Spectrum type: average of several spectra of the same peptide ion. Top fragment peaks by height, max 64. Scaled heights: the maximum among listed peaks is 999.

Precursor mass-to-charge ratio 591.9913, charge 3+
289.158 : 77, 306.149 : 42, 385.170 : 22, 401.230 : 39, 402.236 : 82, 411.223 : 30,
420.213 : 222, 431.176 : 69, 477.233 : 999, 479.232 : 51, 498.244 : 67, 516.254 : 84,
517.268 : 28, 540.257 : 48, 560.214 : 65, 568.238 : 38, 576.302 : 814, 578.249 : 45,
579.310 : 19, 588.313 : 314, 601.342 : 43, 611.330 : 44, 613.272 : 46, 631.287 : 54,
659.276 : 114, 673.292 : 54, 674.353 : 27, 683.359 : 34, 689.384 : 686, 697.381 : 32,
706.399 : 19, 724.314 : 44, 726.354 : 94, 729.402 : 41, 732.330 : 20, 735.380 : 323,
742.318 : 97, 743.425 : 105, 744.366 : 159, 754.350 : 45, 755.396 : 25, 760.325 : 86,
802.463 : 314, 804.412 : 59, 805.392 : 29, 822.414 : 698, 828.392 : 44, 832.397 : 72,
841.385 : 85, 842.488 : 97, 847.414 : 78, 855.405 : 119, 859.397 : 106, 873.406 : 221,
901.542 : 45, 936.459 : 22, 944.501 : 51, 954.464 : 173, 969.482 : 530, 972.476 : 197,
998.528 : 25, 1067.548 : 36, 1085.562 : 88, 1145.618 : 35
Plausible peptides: {"LSLSDLDEVILVGGSTR": 0.99}
Modified residues: none
Elemental formula: C76H132N20O28
Bond coverage: 10 of 16
Identified fragments: 420.213 is y4; 477.233 is y5 +G; 576.302 is y6 +V; 689.384 is y7 +L; 802.463 is y8 +I; 901.542 is y9 +V; 1145.618 is y11 +DE; 401.230 is b4; 516.254 is b5 +D; 744.366 is b7 +LD; 873.406 is b8 +E; 972.476 is b9 +V; 1085.562 is b10 +I; 822.414 is y16-17^2+; 498.244 is b5-18; 611.330 is b6-18; 726.354 is b7-18; 855.405 is b8-18; 954.464 is b9-18; 1067.548 is b10-18; 431.176 is SDLD internal

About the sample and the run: Organism(s): Zea mays. Peptides were fragmented with CID.